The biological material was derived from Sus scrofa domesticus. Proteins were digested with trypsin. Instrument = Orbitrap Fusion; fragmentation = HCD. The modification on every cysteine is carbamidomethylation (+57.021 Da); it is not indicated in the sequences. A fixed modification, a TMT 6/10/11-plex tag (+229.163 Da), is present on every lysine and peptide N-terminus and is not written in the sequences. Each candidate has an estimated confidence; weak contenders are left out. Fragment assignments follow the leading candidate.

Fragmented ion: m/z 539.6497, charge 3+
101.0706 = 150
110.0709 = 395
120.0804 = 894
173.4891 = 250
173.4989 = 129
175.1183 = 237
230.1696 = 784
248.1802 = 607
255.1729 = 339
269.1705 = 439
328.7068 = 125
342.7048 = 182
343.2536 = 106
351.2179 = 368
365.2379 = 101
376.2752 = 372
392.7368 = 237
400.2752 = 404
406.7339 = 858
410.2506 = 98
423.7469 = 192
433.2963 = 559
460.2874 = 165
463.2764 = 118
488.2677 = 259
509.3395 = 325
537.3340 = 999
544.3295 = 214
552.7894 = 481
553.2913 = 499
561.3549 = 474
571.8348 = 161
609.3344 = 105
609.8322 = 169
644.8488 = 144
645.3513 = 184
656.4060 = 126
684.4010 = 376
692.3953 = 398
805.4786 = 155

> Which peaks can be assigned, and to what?
376.28,y_1+ +K
433.30,y_2+ +G
561.35,y_3+ +Q
692.40,y_4+ +M
805.48,y_5+ +L
609.33,y_8++ +HFQ
343.25,b_1+ +I
400.28,b_2+ +G
537.33,b_3+ +H
269.17,b_3++
684.40,b_4+ +F
342.70,b_4++
406.73,b_5++ +Q
463.28,b_6++ +L
544.33,y_3-NH3+
509.34,a_3+
656.41,a_4+
101.07,Imm-Q
110.07,Imm-H
120.08,Imm-F
230.17,whole tag

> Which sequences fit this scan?
IGHFQLMQGK
Est. probability: 99%

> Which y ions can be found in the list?
y1, y2, y3, y4, y5 and y8.

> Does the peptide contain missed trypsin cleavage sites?
None were missed.

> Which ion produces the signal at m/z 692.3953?
m/z 692.3953 is assigned as y_4+, that is, the last 4 residues (MQGK), charge 1+.

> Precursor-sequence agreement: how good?
The calculated m/z equals 539.6497; accordingly, the error equals -0.1 ppm.